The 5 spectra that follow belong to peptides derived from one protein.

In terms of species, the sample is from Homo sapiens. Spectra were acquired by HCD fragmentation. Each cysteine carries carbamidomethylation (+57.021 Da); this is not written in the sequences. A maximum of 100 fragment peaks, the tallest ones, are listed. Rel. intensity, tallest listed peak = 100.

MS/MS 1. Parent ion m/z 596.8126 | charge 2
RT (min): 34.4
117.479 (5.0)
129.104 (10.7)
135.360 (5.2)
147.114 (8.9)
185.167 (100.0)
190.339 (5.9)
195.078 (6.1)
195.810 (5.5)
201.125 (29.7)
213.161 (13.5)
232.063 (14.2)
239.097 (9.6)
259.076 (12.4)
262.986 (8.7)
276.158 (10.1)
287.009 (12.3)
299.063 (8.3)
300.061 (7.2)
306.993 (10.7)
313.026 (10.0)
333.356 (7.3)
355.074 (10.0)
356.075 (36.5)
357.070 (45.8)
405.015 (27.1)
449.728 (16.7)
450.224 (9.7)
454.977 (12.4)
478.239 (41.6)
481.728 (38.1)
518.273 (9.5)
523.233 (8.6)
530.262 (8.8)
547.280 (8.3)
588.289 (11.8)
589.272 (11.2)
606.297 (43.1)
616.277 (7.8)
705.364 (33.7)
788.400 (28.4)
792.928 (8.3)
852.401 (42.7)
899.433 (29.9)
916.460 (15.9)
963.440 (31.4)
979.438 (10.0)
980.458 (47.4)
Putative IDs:
* VLQM[+15.9949]VQAMEK	99%
Annotation:
129.104: y1-H2O+
147.114: y1+
185.167: a2+
213.161: b2+
276.158: y2+
478.239: y4+
481.728: y8-H2O++
547.280: y9++
589.272: y5-NH3+
606.297: y5+
705.364: y6+
788.400: y7-CH4SO+
852.401: y7+
916.460: y8-CH4SO+
963.440: y8-NH3+
980.458: y8+

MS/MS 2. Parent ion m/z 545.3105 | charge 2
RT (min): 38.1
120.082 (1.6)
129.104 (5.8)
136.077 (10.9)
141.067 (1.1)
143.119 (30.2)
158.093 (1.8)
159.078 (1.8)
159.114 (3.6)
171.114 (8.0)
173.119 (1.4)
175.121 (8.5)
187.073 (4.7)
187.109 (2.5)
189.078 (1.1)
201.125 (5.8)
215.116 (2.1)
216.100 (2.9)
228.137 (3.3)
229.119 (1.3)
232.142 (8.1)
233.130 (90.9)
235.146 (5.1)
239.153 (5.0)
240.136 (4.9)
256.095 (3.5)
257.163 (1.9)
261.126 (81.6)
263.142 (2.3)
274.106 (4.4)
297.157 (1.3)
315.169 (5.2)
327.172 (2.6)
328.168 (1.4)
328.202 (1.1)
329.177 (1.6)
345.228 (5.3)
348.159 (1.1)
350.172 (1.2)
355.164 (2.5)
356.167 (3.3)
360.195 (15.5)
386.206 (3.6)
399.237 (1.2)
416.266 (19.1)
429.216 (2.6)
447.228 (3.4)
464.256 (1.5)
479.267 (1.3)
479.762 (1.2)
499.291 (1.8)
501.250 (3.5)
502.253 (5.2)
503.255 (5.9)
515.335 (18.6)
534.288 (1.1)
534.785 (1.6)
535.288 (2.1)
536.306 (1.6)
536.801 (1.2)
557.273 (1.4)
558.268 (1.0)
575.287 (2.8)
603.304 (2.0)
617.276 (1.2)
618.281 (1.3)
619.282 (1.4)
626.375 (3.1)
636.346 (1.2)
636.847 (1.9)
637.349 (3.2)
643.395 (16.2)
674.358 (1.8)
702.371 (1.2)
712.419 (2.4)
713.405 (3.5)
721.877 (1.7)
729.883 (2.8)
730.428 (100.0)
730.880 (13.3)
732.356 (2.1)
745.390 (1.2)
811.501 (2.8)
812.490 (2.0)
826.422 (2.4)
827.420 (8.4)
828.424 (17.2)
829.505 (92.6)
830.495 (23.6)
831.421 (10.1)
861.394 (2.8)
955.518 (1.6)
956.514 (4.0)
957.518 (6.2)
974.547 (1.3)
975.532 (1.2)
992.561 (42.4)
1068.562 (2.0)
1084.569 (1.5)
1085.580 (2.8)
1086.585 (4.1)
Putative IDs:
* PYVSQVAIGR	99%
Annotation:
136.077: imm. Y
143.119: internal VA-CO
158.093: y1-NH3+
159.114: internal VS-CO
171.114: internal VA
175.121: y1+
187.109: internal VS
215.116: y2-NH3+
216.100: internal SQ
228.137: internal QV
232.142: y2+
233.130: a2+
235.146: internal YV-CO
261.126: b2+
263.142: internal YV
297.157: internal VSQ-H2O
315.169: internal VSQ
328.202: y3-NH3+
345.228: y3+
350.172: internal YVS
360.195: b3+
386.206: internal SQVA
399.237: y4-NH3+
416.266: y4+
429.216: b4-H2O+
447.228: b4+
515.335: y5+
536.306: prec-H2O++
536.801: prec-NH3++
557.273: b5-H2O+
575.287: b5+
643.395: y6+
674.358: b6+
712.419: y7-H2O+
713.405: y7-NH3+
730.428: y7+
745.390: b7+
974.547: y9-H2O+
975.532: y9-NH3+
992.561: y9+

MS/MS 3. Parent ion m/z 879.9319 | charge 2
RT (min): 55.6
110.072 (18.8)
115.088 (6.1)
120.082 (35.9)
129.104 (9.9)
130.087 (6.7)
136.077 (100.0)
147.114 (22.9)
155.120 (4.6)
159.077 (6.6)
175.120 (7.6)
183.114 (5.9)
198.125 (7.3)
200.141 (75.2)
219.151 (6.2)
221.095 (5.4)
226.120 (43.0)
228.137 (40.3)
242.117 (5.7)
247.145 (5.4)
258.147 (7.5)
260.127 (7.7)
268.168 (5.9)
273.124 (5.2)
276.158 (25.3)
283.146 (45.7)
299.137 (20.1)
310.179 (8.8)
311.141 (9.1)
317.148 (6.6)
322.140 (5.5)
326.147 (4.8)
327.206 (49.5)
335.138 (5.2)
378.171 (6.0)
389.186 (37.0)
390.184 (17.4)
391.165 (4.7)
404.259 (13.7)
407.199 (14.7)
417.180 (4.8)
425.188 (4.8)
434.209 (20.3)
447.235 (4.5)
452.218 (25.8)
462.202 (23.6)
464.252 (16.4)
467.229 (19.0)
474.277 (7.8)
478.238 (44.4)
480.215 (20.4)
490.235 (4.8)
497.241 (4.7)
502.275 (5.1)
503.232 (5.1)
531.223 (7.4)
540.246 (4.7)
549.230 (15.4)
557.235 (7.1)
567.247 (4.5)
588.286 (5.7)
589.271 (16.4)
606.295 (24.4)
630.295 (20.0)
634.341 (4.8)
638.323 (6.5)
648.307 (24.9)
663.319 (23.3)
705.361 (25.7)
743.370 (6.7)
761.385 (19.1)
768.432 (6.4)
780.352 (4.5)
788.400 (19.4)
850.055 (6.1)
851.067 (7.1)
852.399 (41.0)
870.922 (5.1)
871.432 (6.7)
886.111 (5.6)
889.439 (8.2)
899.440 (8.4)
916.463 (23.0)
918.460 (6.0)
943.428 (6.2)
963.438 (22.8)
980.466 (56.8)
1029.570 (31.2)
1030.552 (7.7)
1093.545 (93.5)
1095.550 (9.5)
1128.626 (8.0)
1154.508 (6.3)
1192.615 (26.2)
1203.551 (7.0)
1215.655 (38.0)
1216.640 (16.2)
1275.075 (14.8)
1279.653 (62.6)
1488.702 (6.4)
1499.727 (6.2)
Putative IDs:
* TGTGYSVLQM[+15.9949]VQAMEK	99%
Annotation:
129.104: y1-H2O+
130.087: y1-NH3+
136.077: imm. Y
147.114: y1+
159.077: b2+
200.141: internal VQ-CO
221.095: internal GY
228.137: internal VQ
242.117: b3-H2O+
258.147: y2-H2O+
260.127: b3+
276.158: y2+
299.137: b4-H2O+
317.148: b4+
322.140: internal TGY
389.186: y3-H2O+
407.199: y3+
452.218: a5+
462.202: b5-H2O+
478.238: y4+
480.215: b5+
503.232: internal QM[+15.9949]VQ
549.230: b6-H2O+
567.247: b6+
588.286: y5-H2O+
589.271: y5-NH3+
606.295: y5+
648.307: b7-H2O+
705.361: y6+
761.385: b8-H2O+
788.400: y7-CH4SO+
852.399: y7+
870.922: prec-H2O++
871.432: prec-NH3++
889.439: b9-H2O+
916.463: y8-CH4SO+
963.438: y8-NH3+
980.466: y8+
1093.545: y9+
1192.615: y10+
1215.655: y11-CH4SO+
1279.653: y11+
1499.727: y13+

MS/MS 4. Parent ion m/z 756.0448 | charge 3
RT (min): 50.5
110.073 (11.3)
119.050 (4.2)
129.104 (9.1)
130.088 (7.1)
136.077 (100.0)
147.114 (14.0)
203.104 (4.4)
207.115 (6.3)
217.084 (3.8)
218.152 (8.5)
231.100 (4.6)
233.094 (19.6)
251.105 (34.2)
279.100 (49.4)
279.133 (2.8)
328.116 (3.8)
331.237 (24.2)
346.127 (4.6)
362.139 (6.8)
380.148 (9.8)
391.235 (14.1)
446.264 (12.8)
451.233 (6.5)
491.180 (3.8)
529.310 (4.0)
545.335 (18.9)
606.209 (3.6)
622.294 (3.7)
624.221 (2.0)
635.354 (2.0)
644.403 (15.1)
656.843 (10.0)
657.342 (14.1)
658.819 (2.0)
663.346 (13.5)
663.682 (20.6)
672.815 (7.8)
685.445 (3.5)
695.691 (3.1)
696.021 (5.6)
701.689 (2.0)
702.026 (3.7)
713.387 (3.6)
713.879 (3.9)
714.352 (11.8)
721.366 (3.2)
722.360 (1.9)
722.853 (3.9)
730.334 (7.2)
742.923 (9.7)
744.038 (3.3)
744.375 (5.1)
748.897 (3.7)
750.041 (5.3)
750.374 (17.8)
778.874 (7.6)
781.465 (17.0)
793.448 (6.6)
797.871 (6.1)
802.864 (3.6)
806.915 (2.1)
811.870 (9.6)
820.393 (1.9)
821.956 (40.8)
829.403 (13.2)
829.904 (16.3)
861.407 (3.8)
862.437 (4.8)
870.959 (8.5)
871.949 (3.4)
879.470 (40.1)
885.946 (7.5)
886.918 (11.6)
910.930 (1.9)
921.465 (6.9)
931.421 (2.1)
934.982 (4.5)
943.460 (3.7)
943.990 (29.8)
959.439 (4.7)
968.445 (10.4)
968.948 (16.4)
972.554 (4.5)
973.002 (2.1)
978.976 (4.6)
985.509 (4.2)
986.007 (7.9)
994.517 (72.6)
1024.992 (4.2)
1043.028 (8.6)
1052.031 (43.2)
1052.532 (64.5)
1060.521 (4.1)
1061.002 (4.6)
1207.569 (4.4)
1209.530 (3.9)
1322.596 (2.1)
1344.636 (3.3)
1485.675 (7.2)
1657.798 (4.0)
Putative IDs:
* YDTEDGTGVRDYIHVVDLAK	99%
Annotation:
110.073: imm. H
129.104: y1-H2O+
130.088: y1-NH3+
136.077: imm. Y
147.114: y1+
203.104: internal TE-CO
217.084: internal DT
218.152: y2+
231.100: internal TE
251.105: a2+
279.100: b2+
328.116: internal DTE-H2O
331.237: y3+
346.127: internal DTE
362.139: b3-H2O+
380.148: b3+
391.235: y7++
446.264: y4+
451.233: internal HVVD
491.180: b4-H2O+
529.310: y9++
545.335: y5+
606.209: b5-H2O+
624.221: b5+
644.403: y6+
663.346: y18+++
663.682: y18+++ 13C
701.689: y19+++
702.026: y19+++ 13C
742.923: y13++
750.041: prec-H2O+++
750.374: prec-NH3+++
781.465: y7+
793.448: y14++
802.864: b14-H2O++
811.870: b14++
821.956: y15++
861.407: b15++
870.959: y16-NH3++
879.470: y16++
910.930: b16++
934.982: y17-H2O++
943.990: y17++
959.439: b17-H2O++
968.445: b17++
968.948: b17++ 13C
985.509: y18-H2O++
986.007: y18-NH3++
994.517: y18++
1024.992: b18++
1043.028: y19-H2O++
1052.031: y19++
1052.532: y19++ 13C
1060.521: b19++
1485.675: b13+

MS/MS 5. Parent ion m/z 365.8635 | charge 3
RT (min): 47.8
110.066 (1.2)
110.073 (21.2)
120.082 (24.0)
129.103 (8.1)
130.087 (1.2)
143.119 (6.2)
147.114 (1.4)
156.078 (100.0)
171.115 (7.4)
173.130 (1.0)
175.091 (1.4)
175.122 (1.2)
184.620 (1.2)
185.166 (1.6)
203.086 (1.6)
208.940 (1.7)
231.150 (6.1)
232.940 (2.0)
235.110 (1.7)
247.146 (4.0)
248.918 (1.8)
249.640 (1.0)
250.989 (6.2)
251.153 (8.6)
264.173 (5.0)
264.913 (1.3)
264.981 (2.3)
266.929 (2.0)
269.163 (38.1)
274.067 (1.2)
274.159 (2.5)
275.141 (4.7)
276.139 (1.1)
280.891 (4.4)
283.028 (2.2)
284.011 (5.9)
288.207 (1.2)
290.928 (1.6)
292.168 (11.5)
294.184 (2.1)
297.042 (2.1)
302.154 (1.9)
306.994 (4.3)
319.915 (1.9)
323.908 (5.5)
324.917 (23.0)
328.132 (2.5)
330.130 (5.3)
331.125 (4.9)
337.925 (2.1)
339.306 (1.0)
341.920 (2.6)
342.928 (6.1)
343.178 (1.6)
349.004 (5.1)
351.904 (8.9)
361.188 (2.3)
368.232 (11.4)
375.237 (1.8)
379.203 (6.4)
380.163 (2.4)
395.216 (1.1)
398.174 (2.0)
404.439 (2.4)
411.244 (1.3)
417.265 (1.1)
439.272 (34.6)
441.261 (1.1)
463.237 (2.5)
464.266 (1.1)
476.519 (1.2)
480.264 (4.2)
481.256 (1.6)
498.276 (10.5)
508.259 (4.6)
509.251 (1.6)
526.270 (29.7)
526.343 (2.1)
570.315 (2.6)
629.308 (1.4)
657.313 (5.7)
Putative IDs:
* KYSFMAVIH	99%
Annotation:
110.073: imm. H
120.082: imm. F
143.119: internal AV-CO
156.078: y1+
171.115: internal AV
175.091: internal MA-CO
184.620: y3++
203.086: internal MA
235.110: internal SF
251.153: y2-H2O+
264.173: a2+
269.163: y2+
274.159: b2-H2O+
275.141: b2-NH3+
292.168: b2+
302.154: internal MAV
361.188: b3-H2O+
368.232: y3+
379.203: b3+
380.163: internal YSF-H2O
398.174: internal YSF
439.272: y4+
498.276: a4+
508.259: b4-H2O+
526.270: b4+
570.315: y5+
657.313: b5+

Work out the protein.
UDP-glucose 4-epimerase (GALE, Q14376).

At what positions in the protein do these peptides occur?
KYSFMAVIH (79-87), PYVSQVAIGR (210-219), YDTEDGTGVRDYIHVVDLAK (230-249), TGTGYSVLQMVQAMEK (271-286), VLQMVQAMEK (277-286).

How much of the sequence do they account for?
Sequence coverage is 16% (55 of 348 residues).